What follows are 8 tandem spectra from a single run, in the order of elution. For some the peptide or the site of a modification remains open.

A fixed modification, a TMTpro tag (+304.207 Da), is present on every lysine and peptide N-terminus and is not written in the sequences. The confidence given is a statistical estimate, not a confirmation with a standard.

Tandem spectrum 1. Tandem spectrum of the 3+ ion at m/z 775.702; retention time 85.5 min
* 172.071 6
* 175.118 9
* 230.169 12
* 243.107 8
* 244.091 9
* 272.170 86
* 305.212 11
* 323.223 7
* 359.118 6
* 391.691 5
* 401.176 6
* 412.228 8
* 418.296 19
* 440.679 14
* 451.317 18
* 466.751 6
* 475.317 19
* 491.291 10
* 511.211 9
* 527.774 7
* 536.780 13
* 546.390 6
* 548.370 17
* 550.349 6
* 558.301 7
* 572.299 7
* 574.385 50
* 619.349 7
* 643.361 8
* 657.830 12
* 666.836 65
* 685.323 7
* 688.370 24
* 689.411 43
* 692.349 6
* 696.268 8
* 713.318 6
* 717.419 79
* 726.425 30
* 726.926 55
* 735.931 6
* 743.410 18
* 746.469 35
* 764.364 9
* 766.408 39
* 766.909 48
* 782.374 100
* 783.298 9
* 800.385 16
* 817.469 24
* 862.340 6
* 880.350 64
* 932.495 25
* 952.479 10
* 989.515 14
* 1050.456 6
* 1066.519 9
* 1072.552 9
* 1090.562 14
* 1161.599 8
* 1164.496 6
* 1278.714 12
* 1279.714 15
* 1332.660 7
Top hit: LGVDQDGTANGLPSGEGT(ph)PR (98%)
Calculated mass: 2324.0970 Da
Peaks accounted for: 172.07 = internal NG, 175.12 = y1, 243.11 = internal ANG, 244.09 = internal DQ, 272.17 = y2, 305.21 = whole tag, 359.12 = internal DQD, 391.69 = y8-H3PO4^2, 412.23 = y4-H3PO4, 418.30 = b1, 440.68 = y8^2, 475.32 = b2, 546.39 = a3, 574.39 = b3, 685.32 = y7-H3PO4, 689.41 = b4, 696.27 = y6, 782.37 = y8-H3PO4, 783.30 = y7, 817.47 = b5, 862.34 = y8-H2O, 880.35 = y8, 932.50 = b6, 952.48 = y10-H3PO4, 989.52 = b7, 1050.46 = y10, 1066.52 = y11-H3PO4, 1072.55 = b8-H2O, 1090.56 = b8, 1161.60 = b9, 1164.50 = y11, 1332.66 = b11

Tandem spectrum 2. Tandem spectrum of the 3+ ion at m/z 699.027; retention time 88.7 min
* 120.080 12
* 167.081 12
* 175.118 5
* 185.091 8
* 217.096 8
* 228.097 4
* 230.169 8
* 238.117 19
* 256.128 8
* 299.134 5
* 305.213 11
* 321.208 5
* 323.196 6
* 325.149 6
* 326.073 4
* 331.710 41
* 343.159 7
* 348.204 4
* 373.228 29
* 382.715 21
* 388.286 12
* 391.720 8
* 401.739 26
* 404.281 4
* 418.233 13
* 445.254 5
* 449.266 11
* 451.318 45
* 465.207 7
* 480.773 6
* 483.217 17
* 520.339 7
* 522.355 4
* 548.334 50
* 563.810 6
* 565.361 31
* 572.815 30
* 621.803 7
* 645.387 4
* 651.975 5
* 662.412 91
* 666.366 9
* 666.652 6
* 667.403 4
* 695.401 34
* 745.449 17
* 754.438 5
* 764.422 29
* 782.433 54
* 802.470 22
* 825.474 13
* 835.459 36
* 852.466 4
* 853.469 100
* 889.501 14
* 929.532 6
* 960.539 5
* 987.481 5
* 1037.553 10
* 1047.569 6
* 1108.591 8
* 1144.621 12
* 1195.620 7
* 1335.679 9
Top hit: GSVFSAPSASGT(ph)PNK (99%)
Calculated mass: 2094.0644 Da
Peaks accounted for: 120.08 = imm. F, 167.08 = internal PS-H2O, 185.09 = internal PS, 238.12 = internal SAP-H2O, 256.13 = internal SAP, 305.21 = whole tag, 323.20 = y3-NH3^2, 326.07 = internal SGT(ph), 331.71 = y3^2, 343.16 = internal SAPS, 373.23 = y4-H3PO4^2, 401.74 = y5-H3PO4^2, 445.25 = y6-H3PO4^2, 449.27 = b2, 451.32 = y1, 480.77 = y7-H3PO4^2, 520.34 = a3, 548.33 = b3, 565.36 = y2, 572.82 = y9-H3PO4^2, 621.80 = y9^2, 645.39 = y3-NH3, 662.41 = y3, 666.37 = prec-H3PO4^3, 667.40 = a4, 695.40 = b4, 745.45 = y4-H3PO4, 754.44 = a5, 764.42 = b5-H2O, 782.43 = b5, 802.47 = y5-H3PO4, 825.47 = a6, 835.46 = b6-H2O, 853.47 = b6, 889.50 = y6-H3PO4, 960.54 = y7-H3PO4, 987.48 = y6, 1037.55 = b8, 1047.57 = y8-H3PO4, 1108.59 = b9, 1144.62 = y9-H3PO4, 1195.62 = b10, 1335.68 = b12-H3PO4

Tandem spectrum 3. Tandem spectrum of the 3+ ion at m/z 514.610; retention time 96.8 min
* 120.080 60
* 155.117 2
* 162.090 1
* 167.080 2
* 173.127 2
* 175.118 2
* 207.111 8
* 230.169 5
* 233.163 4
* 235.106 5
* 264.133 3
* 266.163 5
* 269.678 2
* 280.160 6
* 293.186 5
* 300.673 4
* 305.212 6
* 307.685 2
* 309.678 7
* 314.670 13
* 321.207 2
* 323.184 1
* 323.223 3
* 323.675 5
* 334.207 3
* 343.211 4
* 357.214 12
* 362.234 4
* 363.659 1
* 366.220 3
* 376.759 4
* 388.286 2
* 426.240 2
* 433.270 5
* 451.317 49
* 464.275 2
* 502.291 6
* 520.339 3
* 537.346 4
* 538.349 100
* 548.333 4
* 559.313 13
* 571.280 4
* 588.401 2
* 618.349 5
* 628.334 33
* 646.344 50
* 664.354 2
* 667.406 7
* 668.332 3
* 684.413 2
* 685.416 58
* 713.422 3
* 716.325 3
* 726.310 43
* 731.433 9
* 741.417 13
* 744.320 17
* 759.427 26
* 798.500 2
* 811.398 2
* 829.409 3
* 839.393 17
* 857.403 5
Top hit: GAS(ph)GSIFSK (99%)
Calculated mass: 1540.8148 Da
Peaks accounted for: 120.08 = imm. F, 207.11 = internal FS-CO, 235.11 = internal FS, 269.68 = y2^2, 305.21 = whole tag, 334.21 = y3-H2O^2, 343.21 = y3^2, 362.23 = b1, 433.27 = b2, 451.32 = y1, 502.29 = b3-H3PO4, 520.34 = y2-H2O, 538.35 = y2, 559.31 = b4-H3PO4, 646.34 = b5-H3PO4, 667.41 = y3-H2O, 685.42 = y3, 716.33 = a5, 726.31 = b5-H2O, 744.32 = b5, 759.43 = b6-H3PO4, 798.50 = y4, 829.41 = a6, 839.39 = b6-H2O, 857.40 = b6

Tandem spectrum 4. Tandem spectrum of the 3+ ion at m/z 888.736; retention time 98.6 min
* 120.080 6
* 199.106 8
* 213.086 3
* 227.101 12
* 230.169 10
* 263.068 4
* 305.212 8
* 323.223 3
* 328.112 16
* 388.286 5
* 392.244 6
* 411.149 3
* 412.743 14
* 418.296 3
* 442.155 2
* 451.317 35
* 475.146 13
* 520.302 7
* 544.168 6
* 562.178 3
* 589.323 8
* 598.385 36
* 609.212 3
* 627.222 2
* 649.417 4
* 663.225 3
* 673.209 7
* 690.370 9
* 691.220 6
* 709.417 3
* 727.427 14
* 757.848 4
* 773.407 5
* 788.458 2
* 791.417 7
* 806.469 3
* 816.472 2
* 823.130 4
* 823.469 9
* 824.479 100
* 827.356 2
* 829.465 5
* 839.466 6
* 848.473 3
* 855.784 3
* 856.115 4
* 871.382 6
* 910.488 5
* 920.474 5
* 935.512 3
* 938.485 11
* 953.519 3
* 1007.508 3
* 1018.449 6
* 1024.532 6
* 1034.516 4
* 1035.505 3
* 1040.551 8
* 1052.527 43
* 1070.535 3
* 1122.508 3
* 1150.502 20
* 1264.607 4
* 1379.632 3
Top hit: SQS(ph)TTFNPDDM(ox)SEPEFK (85%); SQST(ph)TFNPDDM(ox)SEPEFK (10%)
Localization is not certain.
Calculated mass: 2663.1959 Da
Peaks accounted for for the first candidate: 120.08 = imm. F, 199.11 = internal EP-CO, 213.09 = internal PD, 227.10 = internal EP, 263.07 = internal DM(ox), 305.21 = whole tag, 328.11 = internal PDD, 392.24 = b1, 412.74 = y4^2, 442.16 = internal NPDD, 451.32 = y1, 475.15 = internal PDDM(ox), 520.30 = b2, 562.18 = internal PDDM(ox)S, 589.32 = b3-H3PO4, 598.39 = y2, 690.37 = b4-H3PO4, 691.22 = internal PDDM(ox)SE, 709.42 = y3-H2O, 727.43 = y3, 757.85 = y10^2, 791.42 = b5-H3PO4, 806.47 = y4-H2O, 824.48 = y4, 871.38 = b5-H2O, 935.51 = y5-H2O, 938.49 = b6-H3PO4, 953.52 = y5, 1018.45 = b6-H2O, 1040.55 = y6, 1052.53 = b7-H3PO4, 1122.51 = a7, 1150.50 = b7, 1264.61 = b9-H3PO4, 1379.63 = b10-H3PO4

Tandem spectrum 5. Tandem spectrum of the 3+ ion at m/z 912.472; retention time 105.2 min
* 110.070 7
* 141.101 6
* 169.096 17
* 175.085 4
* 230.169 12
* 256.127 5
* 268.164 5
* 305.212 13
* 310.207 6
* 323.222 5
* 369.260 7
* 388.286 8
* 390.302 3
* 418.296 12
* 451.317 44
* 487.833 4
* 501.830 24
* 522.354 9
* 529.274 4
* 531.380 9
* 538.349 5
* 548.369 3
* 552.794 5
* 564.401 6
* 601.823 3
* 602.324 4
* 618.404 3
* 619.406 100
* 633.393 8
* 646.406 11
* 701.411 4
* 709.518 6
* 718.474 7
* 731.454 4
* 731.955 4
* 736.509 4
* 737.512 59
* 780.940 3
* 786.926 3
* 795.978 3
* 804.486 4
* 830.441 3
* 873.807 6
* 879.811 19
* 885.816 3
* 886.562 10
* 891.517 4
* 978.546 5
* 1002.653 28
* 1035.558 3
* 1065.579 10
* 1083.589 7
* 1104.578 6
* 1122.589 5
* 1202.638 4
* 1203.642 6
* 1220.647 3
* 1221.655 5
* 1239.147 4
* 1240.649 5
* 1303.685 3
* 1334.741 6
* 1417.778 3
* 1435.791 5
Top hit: LIDSSGSASVLTHSSSGNS(ph)LK (80%); LIDSSGSASVLTHSSS(ph)GNSLK (10%)
Localization is not certain.
Peaks accounted for for the first candidate: 110.07 = imm. H, 305.21 = whole tag, 390.30 = a1, 418.30 = b1, 451.32 = y1, 531.38 = b2, 564.40 = y2, 601.82 = y9-H3PO4^2, 602.32 = y9-H3PO4^2 13C, 646.41 = b3, 786.93 = b13^2, 804.49 = y5-H3PO4, 830.44 = b14^2, 879.81 = prec-H3PO4^3, 891.52 = y6-H3PO4, 978.55 = y7-H3PO4, 1035.56 = b8, 1065.58 = y8-H3PO4, 1104.58 = b9-H2O, 1122.59 = b9, 1202.64 = y9-H3PO4, 1203.64 = b10-H2O, 1221.66 = b10, 1303.69 = y10-H3PO4, 1334.74 = b11, 1417.78 = b12-H2O, 1435.79 = b12

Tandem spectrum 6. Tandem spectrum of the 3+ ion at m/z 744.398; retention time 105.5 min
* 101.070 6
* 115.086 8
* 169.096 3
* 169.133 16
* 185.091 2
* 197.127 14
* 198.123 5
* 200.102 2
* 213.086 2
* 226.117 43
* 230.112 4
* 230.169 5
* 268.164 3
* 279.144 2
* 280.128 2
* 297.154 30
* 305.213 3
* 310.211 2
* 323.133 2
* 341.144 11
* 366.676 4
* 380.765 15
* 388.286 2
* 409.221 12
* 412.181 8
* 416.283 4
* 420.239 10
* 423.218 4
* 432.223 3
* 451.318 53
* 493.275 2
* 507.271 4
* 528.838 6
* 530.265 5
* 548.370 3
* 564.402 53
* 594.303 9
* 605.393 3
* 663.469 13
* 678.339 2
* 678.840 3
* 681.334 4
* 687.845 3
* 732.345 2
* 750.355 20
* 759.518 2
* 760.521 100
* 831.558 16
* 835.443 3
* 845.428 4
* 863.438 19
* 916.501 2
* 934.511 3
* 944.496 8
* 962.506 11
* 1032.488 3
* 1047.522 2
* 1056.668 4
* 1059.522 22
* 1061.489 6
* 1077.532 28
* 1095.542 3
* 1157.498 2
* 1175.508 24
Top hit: DSSSS(ph)LVDPQAPVIK (95%)
Calculated mass: 2230.1743 Da
Peaks accounted for: 101.07 = imm. Q, 169.10 = internal AP, 169.13 = internal PV-CO, 185.09 = internal DP-CO, 197.13 = internal PV, 198.12 = internal PQ-CO, 200.10 = internal QA, 213.09 = internal DP, 226.12 = internal PQ, 268.16 = internal APV, 297.15 = internal PQA, 305.21 = whole tag, 310.21 = internal PVI, 341.14 = internal DPQ, 380.77 = y4^2, 412.18 = internal DPQA, 416.28 = y5^2, 420.24 = b1, 451.32 = y1, 493.28 = internal PQAPV, 507.27 = b2, 528.84 = y7^2, 564.40 = y2, 594.30 = b3, 663.47 = y3, 681.33 = b4, 750.36 = b5-H3PO4, 760.52 = y4, 831.56 = y5, 863.44 = b6-H3PO4, 962.51 = b7-H3PO4, 1056.67 = y7, 1077.53 = b8-H3PO4, 1157.50 = b8-H2O, 1175.51 = b8

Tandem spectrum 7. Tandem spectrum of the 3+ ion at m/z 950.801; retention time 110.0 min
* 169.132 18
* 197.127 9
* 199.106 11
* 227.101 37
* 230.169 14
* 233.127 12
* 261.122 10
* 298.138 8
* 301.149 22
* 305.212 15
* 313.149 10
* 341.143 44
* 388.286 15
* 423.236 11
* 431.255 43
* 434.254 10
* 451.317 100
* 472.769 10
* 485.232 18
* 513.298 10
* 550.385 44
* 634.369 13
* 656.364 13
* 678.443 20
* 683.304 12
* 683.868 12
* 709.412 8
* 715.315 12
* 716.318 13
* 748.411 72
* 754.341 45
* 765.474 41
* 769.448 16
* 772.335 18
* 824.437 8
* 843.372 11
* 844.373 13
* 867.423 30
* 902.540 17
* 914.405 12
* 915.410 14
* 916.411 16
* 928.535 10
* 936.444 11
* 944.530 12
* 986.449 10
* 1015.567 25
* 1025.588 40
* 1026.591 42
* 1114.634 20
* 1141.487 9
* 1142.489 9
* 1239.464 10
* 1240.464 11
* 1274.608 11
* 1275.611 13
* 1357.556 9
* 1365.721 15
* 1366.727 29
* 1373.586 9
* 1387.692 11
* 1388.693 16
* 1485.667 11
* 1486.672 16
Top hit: GS(ph)PGALSSDSELPENPYSQVK (98%)
Calculated mass: 2849.3981 Da
Peaks accounted for: 305.21 = whole tag, 341.14 = internal PEN, 431.26 = b2-H3PO4, 451.32 = y1, 513.30 = y6^2, 550.39 = y2, 656.36 = b5-H3PO4, 678.44 = y3, 683.30 = b4, 754.34 = b5, 765.47 = y4, 769.45 = b6-H3PO4, 867.42 = b6, 928.54 = y5, 936.44 = b7-H2O, 1025.59 = y6, 1026.59 = y6 13C, 1274.61 = b11-H3PO4, 1275.61 = b11-H3PO4 13C, 1365.72 = y9, 1387.69 = b12-H3PO4, 1388.69 = b12-H3PO4 13C, 1485.67 = b12, 1486.67 = b12 13C

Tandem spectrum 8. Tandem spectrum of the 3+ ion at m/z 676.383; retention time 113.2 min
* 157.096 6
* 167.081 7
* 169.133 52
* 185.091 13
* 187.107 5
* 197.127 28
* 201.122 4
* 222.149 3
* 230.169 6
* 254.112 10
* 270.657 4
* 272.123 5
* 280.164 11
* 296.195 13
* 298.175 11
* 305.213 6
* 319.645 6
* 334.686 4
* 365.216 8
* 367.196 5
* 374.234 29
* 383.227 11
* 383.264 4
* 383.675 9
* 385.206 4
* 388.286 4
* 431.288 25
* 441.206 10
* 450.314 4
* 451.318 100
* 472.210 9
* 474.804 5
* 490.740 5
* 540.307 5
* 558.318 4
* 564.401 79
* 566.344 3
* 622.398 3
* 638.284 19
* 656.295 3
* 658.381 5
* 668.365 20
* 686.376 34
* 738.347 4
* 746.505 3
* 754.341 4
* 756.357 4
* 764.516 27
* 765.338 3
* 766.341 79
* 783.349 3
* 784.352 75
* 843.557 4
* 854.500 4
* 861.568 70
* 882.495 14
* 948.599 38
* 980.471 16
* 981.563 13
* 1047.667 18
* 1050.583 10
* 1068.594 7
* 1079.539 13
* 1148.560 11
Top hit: S(ph)PSQPVVSPSLIK (99%)
Calculated mass: 2026.1361 Da
Peaks accounted for: 157.10 = internal PS-CO, 167.08 = internal PS-H2O, 169.13 = internal PV-CO, 185.09 = internal PS, 187.11 = internal VS, 197.13 = internal PV, 201.12 = internal SL, 254.11 = internal SPS-H2O, 272.12 = internal SPS, 280.16 = internal PSL-H2O, 296.20 = internal PVV, 298.18 = internal PSL, 305.21 = whole tag, 383.23 = internal PVVS, 385.21 = internal SPSL, 431.29 = y5^2, 451.32 = y1, 472.21 = b1, 474.80 = y6^2, 558.32 = b3-H3PO4, 564.40 = y2, 622.40 = y9^2, 638.28 = b3-H2O, 656.30 = b3, 686.38 = b4-H3PO4, 746.51 = y4-H2O, 756.36 = a4, 764.52 = y4, 766.34 = b4-H2O, 784.35 = b4, 843.56 = y5-H2O, 861.57 = y5, 882.50 = b6-H3PO4, 948.60 = y6, 980.47 = b6, 981.56 = b7-H3PO4, 1047.67 = y7, 1068.59 = b8-H3PO4, 1079.54 = b7, 1148.56 = b8-H2O

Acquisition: Recorded for this sample: fraction: 5. Cleavage enzyme: trypsin. Fragmentation was carried out by HCD.